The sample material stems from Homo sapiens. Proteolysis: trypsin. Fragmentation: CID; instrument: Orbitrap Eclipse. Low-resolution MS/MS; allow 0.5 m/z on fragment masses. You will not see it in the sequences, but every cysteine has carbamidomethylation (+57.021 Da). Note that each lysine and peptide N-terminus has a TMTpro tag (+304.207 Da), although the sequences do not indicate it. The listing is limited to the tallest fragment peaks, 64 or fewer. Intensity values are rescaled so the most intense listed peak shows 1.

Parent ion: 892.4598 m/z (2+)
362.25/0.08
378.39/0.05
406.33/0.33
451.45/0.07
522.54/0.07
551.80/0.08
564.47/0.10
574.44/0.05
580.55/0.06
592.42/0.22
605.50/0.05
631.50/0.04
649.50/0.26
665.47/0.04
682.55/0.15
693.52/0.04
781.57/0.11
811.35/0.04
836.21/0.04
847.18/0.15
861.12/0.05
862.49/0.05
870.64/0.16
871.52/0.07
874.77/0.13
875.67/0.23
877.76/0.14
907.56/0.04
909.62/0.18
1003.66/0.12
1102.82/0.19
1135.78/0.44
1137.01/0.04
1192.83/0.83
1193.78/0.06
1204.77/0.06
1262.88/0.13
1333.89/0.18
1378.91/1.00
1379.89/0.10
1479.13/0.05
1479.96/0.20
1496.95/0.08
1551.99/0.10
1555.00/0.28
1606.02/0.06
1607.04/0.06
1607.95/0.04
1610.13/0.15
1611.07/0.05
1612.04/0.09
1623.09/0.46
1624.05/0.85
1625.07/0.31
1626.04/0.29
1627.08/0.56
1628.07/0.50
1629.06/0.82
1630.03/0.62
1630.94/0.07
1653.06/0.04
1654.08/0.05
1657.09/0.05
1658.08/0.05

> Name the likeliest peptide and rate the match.
TWGPEQVCSFLR (very strong, 99%)

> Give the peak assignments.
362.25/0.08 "unknown"
378.39/0.05 "a1+"
406.33/0.33 "b1+"
451.45/0.07 "unknown"
522.54/0.07 "y4+"
551.80/0.08 "unknown"
564.47/0.10 "a2+"
574.44/0.05 "b2-H2O+"
580.55/0.06 "unknown"
592.42/0.22 "b2+"
605.50/0.05 "unknown"
631.50/0.04 "b3-H2O+"
649.50/0.26 "b3+"
665.47/0.04 "y5-NH3+"
682.55/0.15 "y5+"
693.52/0.04 "unknown"
781.57/0.11 "y6+"
811.35/0.04 "unknown"
836.21/0.04 "unknown"
847.18/0.15 "unknown"
861.12/0.05 "unknown"
862.49/0.05 "unknown"
870.64/0.16 "unknown"
871.52/0.07 "unknown"
874.77/0.13 "unknown"
875.67/0.23 "b5+"
877.76/0.14 "unknown"
907.56/0.04 "unknown"
909.62/0.18 "y7+"
1003.66/0.12 "b6+"
1102.82/0.19 "b7+"
1135.78/0.44 "y9+"
1137.01/0.04 "unknown"
1192.83/0.83 "y10+"
1193.78/0.06 "y10+ M+1"
1204.77/0.06 "unknown"
1262.88/0.13 "b8+"
1333.89/0.18 "unknown"
1378.91/1.00 "y11+"
1379.89/0.10 "y11+ M+1"
1479.13/0.05 "unknown"
1479.96/0.20 "b10-NH3+"
1496.95/0.08 "b10+"
1551.99/0.10 "unknown"
1555.00/0.28 "unknown"
1606.02/0.06 "unknown"
1607.04/0.06 "unknown"
1607.95/0.04 "unknown"
1610.13/0.15 "b11+"
1611.07/0.05 "b11+ M+1"
1612.04/0.09 "unknown"
1623.09/0.46 "unknown"
1624.05/0.85 "unknown"
1625.07/0.31 "unknown"
1626.04/0.29 "unknown"
1627.08/0.56 "unknown"
1628.07/0.50 "unknown"
1629.06/0.82 "unknown"
1630.03/0.62 "unknown"
1630.94/0.07 "unknown"
1653.06/0.04 "unknown"
1654.08/0.05 "unknown"
1657.09/0.05 "unknown"
1658.08/0.05 "unknown"